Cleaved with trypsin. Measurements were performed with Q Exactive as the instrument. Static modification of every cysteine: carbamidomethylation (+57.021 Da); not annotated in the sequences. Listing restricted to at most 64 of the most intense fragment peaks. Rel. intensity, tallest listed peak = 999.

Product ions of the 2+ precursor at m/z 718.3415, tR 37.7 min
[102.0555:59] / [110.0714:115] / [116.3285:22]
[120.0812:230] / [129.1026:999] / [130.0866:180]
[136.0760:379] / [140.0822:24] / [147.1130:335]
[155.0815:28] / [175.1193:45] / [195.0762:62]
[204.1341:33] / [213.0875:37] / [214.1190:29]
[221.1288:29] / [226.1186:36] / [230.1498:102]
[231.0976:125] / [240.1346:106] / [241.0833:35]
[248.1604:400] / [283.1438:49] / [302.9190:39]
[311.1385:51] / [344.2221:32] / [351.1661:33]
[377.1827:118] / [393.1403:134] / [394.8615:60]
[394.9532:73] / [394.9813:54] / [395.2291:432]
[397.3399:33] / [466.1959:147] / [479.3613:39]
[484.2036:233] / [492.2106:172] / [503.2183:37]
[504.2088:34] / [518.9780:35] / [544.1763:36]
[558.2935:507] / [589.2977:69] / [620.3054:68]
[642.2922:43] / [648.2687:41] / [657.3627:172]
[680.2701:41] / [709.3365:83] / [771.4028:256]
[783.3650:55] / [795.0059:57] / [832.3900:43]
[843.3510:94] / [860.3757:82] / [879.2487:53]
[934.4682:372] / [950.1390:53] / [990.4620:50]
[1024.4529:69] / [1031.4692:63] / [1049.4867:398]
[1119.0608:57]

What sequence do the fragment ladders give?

The precursor at m/z 718.3415, charge 2+, has a neutral mass of 1434.668 Da.

y ions read from the C-terminal end; the starting point is water plus a proton (19.018):
y1 147.1130: +128.0952 = K
y2 248.1604: +101.0474 = T
y3 395.2291: +147.0687 = F
y4 558.2935: +163.0644 = Y
y5 657.3627: +99.0692 = V
y6 771.4028: +114.0401 = N
y7 934.4682: +163.0654 = Y
y8 1049.4867: +115.0185 = D
What is left from the last y ion to MH+: 386.19 = residues left unassigned

Result: [386.19 Da]DYNVYFTK, incomplete where a mass is shown.

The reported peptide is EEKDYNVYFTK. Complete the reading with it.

The gap of 386.19 is EEK, calculated 386.180.
The peptide's calculated mass is 1434.667 Da.

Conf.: secure, 99%
Peak labels:
a1 102.0555
imm F 120.0812
y1-H2O 129.1026
y1-NH3 130.0866
imm Y 136.0760
y1 147.1130
NV internal 214.1190
y2-H2O 230.1498
a2 231.0976
b2-H2O 241.0833
y2 248.1604
YF-CO internal 283.1438
YF internal 311.1385
YNV internal 377.1827
DYN internal 393.1403
y3 395.2291
b4-H2O 484.2036
DYNV internal 492.2106
y4 558.2935
y9^2+ 589.2977
y5 657.3627
precursor-H2O^2+ 709.3365
y6 771.4028
b7-H2O 860.3757
y7 934.4682
y8 1049.4867